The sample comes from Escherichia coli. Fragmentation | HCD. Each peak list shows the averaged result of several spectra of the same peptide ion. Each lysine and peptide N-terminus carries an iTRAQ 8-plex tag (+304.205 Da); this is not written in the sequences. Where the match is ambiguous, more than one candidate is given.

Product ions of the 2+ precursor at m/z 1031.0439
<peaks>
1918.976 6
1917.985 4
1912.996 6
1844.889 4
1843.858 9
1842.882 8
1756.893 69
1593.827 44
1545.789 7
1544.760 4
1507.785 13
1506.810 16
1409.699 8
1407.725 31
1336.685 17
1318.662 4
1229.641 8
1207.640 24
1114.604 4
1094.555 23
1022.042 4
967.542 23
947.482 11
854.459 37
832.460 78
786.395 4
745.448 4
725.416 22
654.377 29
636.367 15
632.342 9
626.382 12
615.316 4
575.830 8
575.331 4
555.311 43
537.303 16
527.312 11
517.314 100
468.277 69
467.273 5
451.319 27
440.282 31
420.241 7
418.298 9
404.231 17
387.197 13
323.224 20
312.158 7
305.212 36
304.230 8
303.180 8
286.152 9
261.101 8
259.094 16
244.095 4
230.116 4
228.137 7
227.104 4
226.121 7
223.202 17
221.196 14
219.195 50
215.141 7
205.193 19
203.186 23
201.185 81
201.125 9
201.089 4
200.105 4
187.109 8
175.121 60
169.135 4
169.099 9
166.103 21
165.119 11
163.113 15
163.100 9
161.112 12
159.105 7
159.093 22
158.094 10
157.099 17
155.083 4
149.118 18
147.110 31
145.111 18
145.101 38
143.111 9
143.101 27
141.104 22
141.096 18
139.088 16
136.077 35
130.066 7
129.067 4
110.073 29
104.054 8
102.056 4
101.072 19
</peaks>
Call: YSVAEIFDSIDLTQR
Assignment confidence: 99%
Alternative assignments: none found
Molecular formula: C85[13C]7H145N22[15N]O30 | Monoisotopic mass: 2060.0733 Da | From protein: Chromosome partition protein MukF (mukF, P60293) | Protein positions: 162-176 | Organism: Escherichia coli | Stretches of unproven order: S9-I10
Fragment annotation: 175.121 is y1, 303.180 is y2, 404.231 is y3, 517.314 is y4, 632.342 is y5, 832.460 is y7, 947.482 is y8, 1094.555 is y9, 1207.640 is y10, 1336.685 is y11, 1407.725 is y12, 1506.810 is y13, 1593.827 is y14, 468.277 is b1, 555.311 is b2, 654.377 is b3, 725.416 is b4, 854.459 is b5, 967.542 is b6, 1114.604 is b7, 1229.641 is b8, 158.094 is y1-NH3, 286.152 is y2-NH3, 387.197 is y3-NH3, 615.316 is y5-NH3, 1318.662 is y11-H2O, 537.303 is b2-H2O, 636.367 is b3-H2O, 440.282 is a1, 527.312 is a2, 626.382 is a3, 1022.042 is p-H2O^2, 169.099 is internal SV-H2O, 187.109 is internal SV, 201.089 is internal AE, 201.125 is internal SI, 215.141 is internal LT, 230.116 is internal TQ, 101.072 is imm(Q), 102.056 is imm(E), 136.077 is imm(Y), 305.212 is whole tag